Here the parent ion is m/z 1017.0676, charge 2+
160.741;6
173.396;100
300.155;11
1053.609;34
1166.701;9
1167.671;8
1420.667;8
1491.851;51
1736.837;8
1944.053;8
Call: ADLLEPLDLPAAQLLGLDR (possible, 60%)
Fragment ions:
b3	300.155
y10	1053.609
y11	1166.701
y14	1491.851
y18-H2O	1944.053

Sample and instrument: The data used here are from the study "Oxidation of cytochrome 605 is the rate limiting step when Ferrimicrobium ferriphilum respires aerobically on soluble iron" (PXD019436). Organism: Ferrimicrobium acidiphilum DSM 19497. Conditions of this sample: run type: fraction series; strain: DSM 19497; material: cells; fraction: basic reverse phase fraction 02. Proteins were proteolysed with trypsin. Precursors were fragmented using HCD; instrument: Orbitrap Fusion.